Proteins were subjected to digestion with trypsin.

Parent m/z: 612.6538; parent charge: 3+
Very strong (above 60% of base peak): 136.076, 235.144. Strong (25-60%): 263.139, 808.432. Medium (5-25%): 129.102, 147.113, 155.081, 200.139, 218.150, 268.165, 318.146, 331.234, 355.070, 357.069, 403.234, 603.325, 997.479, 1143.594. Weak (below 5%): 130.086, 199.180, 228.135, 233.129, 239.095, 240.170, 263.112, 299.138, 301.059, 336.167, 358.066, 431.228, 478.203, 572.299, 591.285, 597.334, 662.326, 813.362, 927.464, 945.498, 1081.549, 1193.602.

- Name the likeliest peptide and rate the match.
  VYYPGLPTHPNHELAK
Probability: 0.99
Could also be: nothing close

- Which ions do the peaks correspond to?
  y1 at 147.11; y2 at 218.15; y3 at 331.23; y5 at 597.33; y7 at 808.43; y8 at 945.50; y10 at 1143.59; y10++ at 572.30; b2 at 263.14; y1-H2O at 129.10; y1-NH3 at 130.09; y2-H2O at 200.14; a2 at 235.14; internal PG at 155.08; internal PGL at 268.17; internal YPG at 318.15; internal PTH at 336.17; internal YPGL at 431.23; internal PNHE at 478.20; internal PNHEL at 591.29; internal PGLPTH at 603.33; internal PNHELA at 662.33; Imm-Y at 136.08

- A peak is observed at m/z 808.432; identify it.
  mz=808.432; ion=y7; description=the last 7 residues (PNHELAK), charge 1+

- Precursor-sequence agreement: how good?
  theoretical_mz=612.6528; error=+1.6 ppm.

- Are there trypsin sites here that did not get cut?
  There are none.

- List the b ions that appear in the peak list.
  b2.